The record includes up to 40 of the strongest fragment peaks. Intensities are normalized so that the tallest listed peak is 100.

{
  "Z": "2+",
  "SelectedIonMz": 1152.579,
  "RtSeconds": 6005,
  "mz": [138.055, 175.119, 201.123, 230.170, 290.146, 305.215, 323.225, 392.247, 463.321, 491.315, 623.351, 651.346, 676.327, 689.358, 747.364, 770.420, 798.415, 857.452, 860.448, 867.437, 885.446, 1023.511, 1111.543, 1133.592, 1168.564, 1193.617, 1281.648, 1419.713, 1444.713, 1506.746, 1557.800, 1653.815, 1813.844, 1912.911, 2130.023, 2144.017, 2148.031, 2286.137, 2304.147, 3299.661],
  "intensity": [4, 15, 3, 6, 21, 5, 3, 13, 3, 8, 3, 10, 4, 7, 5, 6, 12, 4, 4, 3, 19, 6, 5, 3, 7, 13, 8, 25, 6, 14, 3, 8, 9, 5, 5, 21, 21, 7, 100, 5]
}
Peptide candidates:
  (+304.21)-SVC(+57.02)FSPEGLYLATVADDR (0.99)
Modified residues: a TMTpro tag on the N-terminus and carbamidomethylation on C3 | Elemental formula: C95[13C]7H159N23[15N]2O33S | Calculated monoisotopic mass: 2303.1428 Da | Bond coverage: 13 of 17 | Protein: WD repeat and SOCS box-containing protein 2 (Wsb2, A6J1N7) | Taxon: Rattus norvegicus | Measured neutral mass: 2303.143 Da | Stretches of unproven order: P6-E7, T13-D16
Peak identities: 2304.15: precursor, 1419.71: y13, 290.15: y2, 885.45: b5, 175.12: y1, 1506.75: y14, 1193.62: y11, 392.25: b1, 798.42: b4, 651.35: b3, 1813.84: y16, 491.32: b2, 1281.65: b9, 1653.82: y15, 1168.56: b8, 1444.71: b10, 1023.51: y9, 770.42: a4, 747.36: y7, 2130.02: b17, 1111.54: b7, 1912.91: y17, 305.22: whole tag, 860.45: y8, 676.33: y6, 857.45: a5, 463.32: a2, 623.35: a3, 201.12: internal-TV, 867.44: b5-H2O, 1557.80: b11

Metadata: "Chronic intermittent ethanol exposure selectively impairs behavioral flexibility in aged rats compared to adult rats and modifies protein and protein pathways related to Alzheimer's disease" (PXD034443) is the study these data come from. Material from Rattus norvegicus was analysed. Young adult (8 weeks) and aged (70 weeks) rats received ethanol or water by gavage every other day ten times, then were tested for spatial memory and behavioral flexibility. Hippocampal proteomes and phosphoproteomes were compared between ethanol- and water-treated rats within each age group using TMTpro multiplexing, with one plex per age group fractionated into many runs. Sample conditions: material: hippocampus; time: young adult (8 weeks old at start); tmt mix: ethanol gavage and water gavage rats; fraction: 2. enzyme=trypsin. Instrument for these spectra: Q Exactive HF.